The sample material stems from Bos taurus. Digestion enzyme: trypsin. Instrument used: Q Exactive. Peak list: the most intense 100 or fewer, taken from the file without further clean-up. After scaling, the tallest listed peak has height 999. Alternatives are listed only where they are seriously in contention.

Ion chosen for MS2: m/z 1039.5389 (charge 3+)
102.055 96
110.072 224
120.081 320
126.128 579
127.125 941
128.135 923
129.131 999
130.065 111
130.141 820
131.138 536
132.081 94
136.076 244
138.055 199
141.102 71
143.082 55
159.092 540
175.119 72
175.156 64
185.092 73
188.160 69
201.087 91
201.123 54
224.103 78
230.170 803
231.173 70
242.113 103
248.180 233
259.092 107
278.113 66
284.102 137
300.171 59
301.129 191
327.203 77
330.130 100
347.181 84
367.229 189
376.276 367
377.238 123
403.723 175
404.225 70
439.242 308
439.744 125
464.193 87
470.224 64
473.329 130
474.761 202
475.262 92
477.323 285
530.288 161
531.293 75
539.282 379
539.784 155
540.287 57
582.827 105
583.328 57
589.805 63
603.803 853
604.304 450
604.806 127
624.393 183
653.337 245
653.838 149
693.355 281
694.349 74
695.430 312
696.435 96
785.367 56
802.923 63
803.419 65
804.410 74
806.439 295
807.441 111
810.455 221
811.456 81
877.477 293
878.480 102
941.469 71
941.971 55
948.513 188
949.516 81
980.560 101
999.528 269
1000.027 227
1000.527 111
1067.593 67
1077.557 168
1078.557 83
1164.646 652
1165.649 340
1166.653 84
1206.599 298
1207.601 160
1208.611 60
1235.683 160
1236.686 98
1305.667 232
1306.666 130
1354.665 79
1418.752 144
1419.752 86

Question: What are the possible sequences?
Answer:
1) (tmt)-HYYIAAEEVIWNYAPSGIDAFTK(tmt) 99%

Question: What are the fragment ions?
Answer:
102.055  E immonium
110.072  H immonium
120.081  F immonium
126.128  reporter
127.125  reporter
128.135  reporter
129.131  reporter
130.141  reporter
131.138  reporter
136.076  Y immonium
143.082  int(AA)
159.092  W immonium
185.092  int(PS)
201.087  int(AE)
224.103  int(PSG-H2O)
230.170  intact tag
231.173  intact tag M+1
242.113  int(PSG)
259.092  int(EE)
278.113  int(NY)
300.171  int(IW)
301.129  int(WN)
330.130  int(AEE)
347.181  b3²⁺
367.229  b1
376.276  y1
403.723  b4²⁺
404.225  b4²⁺ M+1
439.242  b5²⁺
439.744  b5²⁺ M+1
464.193  int(WNY)
470.224  int(PSGID)
474.761  b6²⁺
475.262  b6²⁺ M+1
477.323  y2
530.288  b2
531.293  b2 M+1
539.282  b7²⁺
539.784  b7²⁺ M+1
540.287  b7²⁺ M+2
582.827  y9²⁺
583.328  y9²⁺ M+1
603.803  b8²⁺
604.304  b8²⁺ M+1
604.806  b8²⁺ M+2
624.393  y3
653.337  b9²⁺
653.838  b9²⁺ M+1
693.355  b3
695.430  y4
696.435  y4 M+1
802.923  b11²⁺
803.419  b11²⁺ M+1
806.439  b4
807.441  b4 M+1
810.455  y5
811.456  y5 M+1
877.477  b5
878.480  b5 M+1
941.469  b13²⁺
941.971  b13²⁺ M+1
948.513  b6
949.516  b6 M+1
980.560  y7
1067.593  y8
1077.557  b7
1078.557  b7 M+1
1164.646  y9
1165.649  y9 M+1
1166.653  y9 M+2
1206.599  b8
1207.601  b8 M+1
1208.611  b8 M+2
1235.683  y10
1236.686  y10 M+1
1305.667  b9
1306.666  b9 M+1
1418.752  b10
1419.752  b10 M+1

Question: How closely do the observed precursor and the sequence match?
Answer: Compared with the calculated m/z (1039.5426), the error amounts to -3.6 ppm.

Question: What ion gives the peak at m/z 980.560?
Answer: For m/z 980.560, the assignment is y7: the last 7 residues (GIDAFTK), charge 1+.

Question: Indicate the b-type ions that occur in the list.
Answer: b1, b2, b3, b4, b5, b6, b7, b8, b9, b10, b11 and b13.

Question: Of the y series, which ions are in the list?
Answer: y1, y2, y3, y4, y5, y7, y8, y9 and y10.